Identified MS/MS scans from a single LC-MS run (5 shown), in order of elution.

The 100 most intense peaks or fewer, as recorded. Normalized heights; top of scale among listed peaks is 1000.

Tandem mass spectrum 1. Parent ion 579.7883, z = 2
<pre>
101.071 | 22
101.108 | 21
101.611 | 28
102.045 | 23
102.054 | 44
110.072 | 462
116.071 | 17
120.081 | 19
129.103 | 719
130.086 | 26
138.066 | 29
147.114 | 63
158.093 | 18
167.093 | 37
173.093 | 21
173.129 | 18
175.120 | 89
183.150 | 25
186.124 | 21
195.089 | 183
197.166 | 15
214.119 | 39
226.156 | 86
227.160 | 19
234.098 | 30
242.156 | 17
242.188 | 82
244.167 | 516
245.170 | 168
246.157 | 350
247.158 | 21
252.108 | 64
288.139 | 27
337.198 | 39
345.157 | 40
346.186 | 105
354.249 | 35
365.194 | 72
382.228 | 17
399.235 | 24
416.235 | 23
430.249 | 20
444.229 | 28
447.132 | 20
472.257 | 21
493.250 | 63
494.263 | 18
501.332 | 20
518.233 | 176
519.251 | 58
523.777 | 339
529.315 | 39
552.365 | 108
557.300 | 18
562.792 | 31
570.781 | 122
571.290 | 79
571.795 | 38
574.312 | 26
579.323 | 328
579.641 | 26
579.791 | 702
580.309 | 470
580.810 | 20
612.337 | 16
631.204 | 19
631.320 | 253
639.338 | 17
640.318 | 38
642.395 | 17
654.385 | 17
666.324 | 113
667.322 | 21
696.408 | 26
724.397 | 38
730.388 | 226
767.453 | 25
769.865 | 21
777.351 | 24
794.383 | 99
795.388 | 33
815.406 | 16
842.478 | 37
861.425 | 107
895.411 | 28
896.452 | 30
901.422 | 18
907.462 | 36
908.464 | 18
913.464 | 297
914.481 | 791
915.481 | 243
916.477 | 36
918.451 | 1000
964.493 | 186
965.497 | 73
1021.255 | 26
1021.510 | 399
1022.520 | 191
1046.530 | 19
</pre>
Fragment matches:
101.071	Q immonium
110.072	H immonium
120.081	F immonium
158.093	y1-NH3
167.093	a2
175.120	y1
195.089	b2
234.098	b3-H2O
246.157	y2
247.158	y2 13C
252.108	b3
337.198	a4
365.194	b4
444.229	y4-H2O
493.250	b5
519.251	y5
570.781	precursor-H2O++
579.791	precursor++
640.318	b6
666.324	y6
667.322	y6 13C
777.351	y7-NH3
794.383	y7
795.388	y7 13C
895.411	b9-H2O
907.462	y8
908.464	y8 13C
964.493	y9
965.497	y9 13C
1021.510	y10
1022.520	y10 13C
Sequences that fit:
- HGGLQFGTDAR (confident)
Modified residues: none
Theoretical neutral mass: 1157.5578 Da
Mass error: +3.7 ppm
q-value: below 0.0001
Looks chimeric with: LKGMVLGDNGR [z=2] - b2 242.188, y3 346.186, b4 430.249, y5 518.233, b5 529.315, y6 631.320, y7 730.388, y8 861.425, y9 918.451

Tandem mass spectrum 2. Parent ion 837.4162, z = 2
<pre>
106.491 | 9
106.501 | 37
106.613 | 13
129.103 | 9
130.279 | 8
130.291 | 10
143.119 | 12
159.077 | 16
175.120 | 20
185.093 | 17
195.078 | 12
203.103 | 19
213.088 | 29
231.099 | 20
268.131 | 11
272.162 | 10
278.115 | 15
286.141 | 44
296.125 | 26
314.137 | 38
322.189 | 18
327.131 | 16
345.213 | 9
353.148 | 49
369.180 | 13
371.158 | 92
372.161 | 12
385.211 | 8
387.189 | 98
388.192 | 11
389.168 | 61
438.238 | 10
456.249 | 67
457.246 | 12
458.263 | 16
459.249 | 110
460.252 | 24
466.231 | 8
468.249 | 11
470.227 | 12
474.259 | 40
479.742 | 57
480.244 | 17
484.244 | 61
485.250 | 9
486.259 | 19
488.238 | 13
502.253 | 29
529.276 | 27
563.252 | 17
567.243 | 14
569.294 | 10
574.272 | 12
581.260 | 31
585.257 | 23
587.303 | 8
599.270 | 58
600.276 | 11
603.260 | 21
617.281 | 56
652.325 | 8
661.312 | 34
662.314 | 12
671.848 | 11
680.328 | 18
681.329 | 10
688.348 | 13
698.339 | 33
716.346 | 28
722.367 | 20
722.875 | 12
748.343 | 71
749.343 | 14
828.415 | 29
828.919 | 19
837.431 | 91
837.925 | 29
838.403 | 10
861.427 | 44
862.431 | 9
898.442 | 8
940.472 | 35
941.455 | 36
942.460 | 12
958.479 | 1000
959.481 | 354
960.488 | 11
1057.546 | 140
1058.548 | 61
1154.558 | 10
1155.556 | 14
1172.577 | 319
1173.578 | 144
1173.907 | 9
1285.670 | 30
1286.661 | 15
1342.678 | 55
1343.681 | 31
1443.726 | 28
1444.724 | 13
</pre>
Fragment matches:
159.077	internal-TG
175.120	y1
203.103	a2
213.088	b2-H2O
231.099	b2
272.162	internal-TGI
286.141	internal-GID
314.137	b3-H2O
322.189	y2
371.158	b4-H2O
372.161	b4-H2O 13C
385.211	internal-GIDV
387.189	internal-TGID
388.192	internal-TGID 13C
389.168	b4
459.249	y3
460.252	y3 13C
474.259	a5
479.742	y8++
480.244	y8++ 13C
484.244	b5-H2O
485.250	b5-H2O 13C
502.253	b5
529.276	y9++
574.272	y4
599.270	b6-H2O
600.276	b6-H2O 13C
617.281	b6
661.312	y5
662.314	y5 13C
671.848	y12++
698.339	b7-H2O
716.346	b7
722.367	y13++
722.875	y13++ 13C
748.343	y6
749.343	y6 13C
828.415	precursor-H2O++
828.919	precursor-H2O++ 13C
861.427	y7
862.431	y7 13C
940.472	y8-H2O
941.455	y8-NH3
942.460	y8-NH3 13C
958.479	y8
959.481	y8 13C
960.488	y8 13C2
1057.546	y9
1058.548	y9 13C
1154.558	y10-H2O
1155.556	y10-NH3
1172.577	y10
1173.578	y10 13C
1285.670	y11
1342.678	y12
1343.681	y12 13C
1443.726	y13
1444.724	y13 13C
Sequences that fit:
- ETTGIDVPLSSDHFR (confident)
Modified residues: none
Theoretical neutral mass: 1672.8057 Da
Mass error: +7.3 ppm
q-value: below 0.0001

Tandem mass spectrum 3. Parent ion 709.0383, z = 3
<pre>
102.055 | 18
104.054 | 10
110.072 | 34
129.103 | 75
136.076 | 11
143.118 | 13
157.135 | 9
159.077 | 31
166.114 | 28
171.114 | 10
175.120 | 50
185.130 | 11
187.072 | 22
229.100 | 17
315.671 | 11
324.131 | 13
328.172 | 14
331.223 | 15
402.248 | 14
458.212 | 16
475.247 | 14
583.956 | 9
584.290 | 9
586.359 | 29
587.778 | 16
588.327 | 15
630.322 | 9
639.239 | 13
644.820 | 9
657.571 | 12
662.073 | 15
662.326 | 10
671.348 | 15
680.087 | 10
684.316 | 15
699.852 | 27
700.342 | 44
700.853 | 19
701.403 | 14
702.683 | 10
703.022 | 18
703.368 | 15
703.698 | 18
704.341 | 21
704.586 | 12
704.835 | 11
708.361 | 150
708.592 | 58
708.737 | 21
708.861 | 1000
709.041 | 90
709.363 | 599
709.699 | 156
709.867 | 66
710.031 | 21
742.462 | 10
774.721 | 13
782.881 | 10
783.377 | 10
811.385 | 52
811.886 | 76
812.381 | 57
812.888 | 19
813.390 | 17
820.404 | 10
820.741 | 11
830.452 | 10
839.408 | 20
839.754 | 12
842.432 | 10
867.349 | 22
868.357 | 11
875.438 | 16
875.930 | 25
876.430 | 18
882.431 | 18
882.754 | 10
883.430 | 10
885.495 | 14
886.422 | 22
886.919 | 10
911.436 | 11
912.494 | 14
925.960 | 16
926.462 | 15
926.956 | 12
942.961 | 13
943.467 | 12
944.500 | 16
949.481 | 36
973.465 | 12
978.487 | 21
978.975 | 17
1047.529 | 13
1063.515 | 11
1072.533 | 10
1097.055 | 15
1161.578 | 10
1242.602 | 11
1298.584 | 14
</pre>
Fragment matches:
102.055	E immonium
129.103	y1-H2O
458.212	b3
586.359	y6
684.316	b5
703.022	precursor-H2O+++
703.368	precursor-NH3+++
703.698	precursor-NH3+++ 13C
709.041	precursor+++
911.436	b7
1298.584	b10
Sequences that fit:
- RWDPEQVEEEKIPALGTK (fairly confident)
Modified residues: none
Theoretical neutral mass: 2124.0851 Da
Mass error: +3.7 ppm
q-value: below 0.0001
Looks chimeric with: MDNNNELWQVR [z=2] - y1 175.120, y3 402.248, y4 588.327, y6 830.452, y7 944.500

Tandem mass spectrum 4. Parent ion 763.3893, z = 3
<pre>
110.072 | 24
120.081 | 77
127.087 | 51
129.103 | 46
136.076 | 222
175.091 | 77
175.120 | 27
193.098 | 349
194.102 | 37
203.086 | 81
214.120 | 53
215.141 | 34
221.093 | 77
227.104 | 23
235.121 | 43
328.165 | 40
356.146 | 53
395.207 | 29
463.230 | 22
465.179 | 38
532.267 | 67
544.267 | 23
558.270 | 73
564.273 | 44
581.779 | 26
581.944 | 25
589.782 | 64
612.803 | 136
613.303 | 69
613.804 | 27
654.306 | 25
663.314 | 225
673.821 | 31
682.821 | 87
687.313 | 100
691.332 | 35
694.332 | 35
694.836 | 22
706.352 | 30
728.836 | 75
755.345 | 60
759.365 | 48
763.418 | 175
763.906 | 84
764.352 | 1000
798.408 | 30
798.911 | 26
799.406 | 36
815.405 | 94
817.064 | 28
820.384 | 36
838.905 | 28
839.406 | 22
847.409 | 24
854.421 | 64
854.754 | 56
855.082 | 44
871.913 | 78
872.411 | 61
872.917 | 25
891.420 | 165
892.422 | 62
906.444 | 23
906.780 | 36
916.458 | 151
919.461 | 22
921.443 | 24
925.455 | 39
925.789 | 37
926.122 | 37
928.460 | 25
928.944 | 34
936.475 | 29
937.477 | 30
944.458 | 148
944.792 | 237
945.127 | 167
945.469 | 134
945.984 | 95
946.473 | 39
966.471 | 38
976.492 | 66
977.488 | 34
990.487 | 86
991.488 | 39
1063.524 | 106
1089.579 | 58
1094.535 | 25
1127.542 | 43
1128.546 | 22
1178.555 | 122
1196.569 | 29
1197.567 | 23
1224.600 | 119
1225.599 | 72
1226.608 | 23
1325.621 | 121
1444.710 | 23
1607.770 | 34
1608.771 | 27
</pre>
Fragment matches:
110.072	H immonium
129.103	y1-H2O
136.076	Y immonium
214.120	b2
328.165	b3
706.352	b7-NH3
838.905	y14-NH3++
839.406	y14-NH3++ 13C
847.409	y14++
906.444	b9-H2O
936.475	y16-H2O++
966.471	y7
Sequences that fit:
- VNNAPVQNSADLVHDLYQYK (fairly confident)
Modified residues: none
Theoretical neutral mass: 2287.1233 Da
Mass error: +9.9 ppm
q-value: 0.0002
Looks chimeric with: AMFDFTKEYGRY [z=2] - b2 203.086, y3 395.207, b4 465.179, y4 558.270, y5 687.313, y6 815.405, y7 916.458, y8 1063.524, y9 1178.555, y10 1325.621

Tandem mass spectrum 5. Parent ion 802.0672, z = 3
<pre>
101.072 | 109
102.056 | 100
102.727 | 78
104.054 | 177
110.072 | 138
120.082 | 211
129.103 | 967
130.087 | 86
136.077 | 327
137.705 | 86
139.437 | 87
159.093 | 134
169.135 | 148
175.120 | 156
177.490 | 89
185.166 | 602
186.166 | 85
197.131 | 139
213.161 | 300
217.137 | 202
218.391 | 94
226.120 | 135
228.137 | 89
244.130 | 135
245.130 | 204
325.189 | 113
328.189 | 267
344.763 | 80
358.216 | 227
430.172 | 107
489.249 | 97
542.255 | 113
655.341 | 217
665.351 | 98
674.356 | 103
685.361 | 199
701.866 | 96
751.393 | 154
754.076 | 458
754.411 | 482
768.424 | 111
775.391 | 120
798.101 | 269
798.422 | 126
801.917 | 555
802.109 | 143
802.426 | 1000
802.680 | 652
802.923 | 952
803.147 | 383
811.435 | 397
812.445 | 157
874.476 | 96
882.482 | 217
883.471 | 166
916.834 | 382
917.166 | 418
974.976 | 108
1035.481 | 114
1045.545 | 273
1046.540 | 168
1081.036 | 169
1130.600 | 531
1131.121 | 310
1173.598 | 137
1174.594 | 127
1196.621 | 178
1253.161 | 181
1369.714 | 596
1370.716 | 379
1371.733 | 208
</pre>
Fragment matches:
101.072	Q immonium
102.056	E immonium
104.054	M immonium
110.072	H immonium
120.082	F immonium
129.103	y1-H2O
130.087	y1-NH3
136.077	Y immonium
159.093	W immonium
185.166	a2
213.161	b2
228.137	internal-AGV
325.189	internal-PVQ
328.189	b3
430.172	internal-GGWE
542.255	y4
655.341	y5
685.361	y12++
775.391	b7
811.435	y7
812.445	y7 13C
882.482	y8
1035.481	b9
1045.545	y9
1046.540	y9 13C
1173.598	y10
1174.594	y10 13C
1369.714	y12
1370.716	y12 13C
Sequences that fit:
- VIDFGGWEMPVQYAGVIEEHK (confident)
Modified residues: none
Theoretical neutral mass: 2403.1569 Da
Mass error: +9.5 ppm
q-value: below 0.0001

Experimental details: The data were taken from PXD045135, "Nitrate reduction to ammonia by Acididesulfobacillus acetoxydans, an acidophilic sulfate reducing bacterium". Organism of origin: Acididesulfobacillus acetoxydans. Cells sonicated, proteins reduced, alkylated, captured by protein aggregation capture, trypsin digested, C8 cleanup; nanoLC EASY-nLC1000 C18 50 min gradient, Orbitrap Exploris 480 DDA, MaxQuant LFQ. Experimental condition: strain: DSM 29876; material: cells; medium: anoxic basal medium with glycerol and yeast extract; time: mid-exponential phase; treatment: nitrate as electron acceptor (20 mM nitrate). Cleavage enzyme: trypsin. Acquisition details: instrument Orbitrap Exploris 480, fragmentation HCD.